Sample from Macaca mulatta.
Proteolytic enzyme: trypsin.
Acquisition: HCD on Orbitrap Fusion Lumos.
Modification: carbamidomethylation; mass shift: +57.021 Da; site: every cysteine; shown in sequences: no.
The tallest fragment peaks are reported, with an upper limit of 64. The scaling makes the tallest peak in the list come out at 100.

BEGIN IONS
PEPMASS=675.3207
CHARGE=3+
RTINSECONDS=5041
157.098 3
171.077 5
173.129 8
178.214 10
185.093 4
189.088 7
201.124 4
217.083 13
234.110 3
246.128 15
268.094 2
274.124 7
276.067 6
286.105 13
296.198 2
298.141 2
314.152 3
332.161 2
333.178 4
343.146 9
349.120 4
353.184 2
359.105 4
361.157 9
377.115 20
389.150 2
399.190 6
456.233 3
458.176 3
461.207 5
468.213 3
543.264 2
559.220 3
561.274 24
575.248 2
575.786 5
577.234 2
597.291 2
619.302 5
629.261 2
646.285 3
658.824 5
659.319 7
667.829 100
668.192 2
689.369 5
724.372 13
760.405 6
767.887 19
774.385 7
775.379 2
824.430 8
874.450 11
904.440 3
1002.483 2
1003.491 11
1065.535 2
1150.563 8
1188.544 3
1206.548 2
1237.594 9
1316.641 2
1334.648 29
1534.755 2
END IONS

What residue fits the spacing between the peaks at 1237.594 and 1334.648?
That is a gap of 97.054, so it matches proline (P) (residue mass 97.053).

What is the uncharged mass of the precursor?
It comes to 2022.940 Da, via (m/z − 1.00728) × 3.

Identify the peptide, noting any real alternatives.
{"TDCLSLPSFENAKPMGEK": "near certain"}

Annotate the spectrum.
667.829 y12^2+; 1334.648 y12; 561.274 y5; 377.115 b3; 767.887 y14^2+; 246.128 CL-28 internal; 217.083 b2; 724.372 y13^2+; 1003.491 y9; 874.450 y8; 1237.594 y11; 343.146 CLS-18 internal; 361.157 CLS internal; 1150.563 y10; 173.129 LS-28 internal; 824.430 y15^2+; 189.088 a2; 659.319 y12-17^2+; 274.124 CL internal; 760.405 y7; 276.067 DC internal; 658.824 y12-18^2+; 461.207 PSFE internal; 619.302 y11^2+; 689.369 y6; 575.786 y10^2+; 185.093 PS internal; 333.178 y3; 349.120 a3; 359.105 b3-18; 201.124 LS internal; 559.220 b5-18; 646.285 PSFENA internal; 904.440 y16^2+; 157.098 PS-28 internal; 314.152 PSF-18 internal; 543.264 y5-18; 577.234 b5; 1534.755 y14; 389.150 DCL internal; 575.248 PSFEN internal; 332.161 PSF internal; 1316.641 y12-18

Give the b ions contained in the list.
b2, b3 and b5.

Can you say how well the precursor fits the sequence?
Expected m/z 675.3203; deviation +0.6 ppm.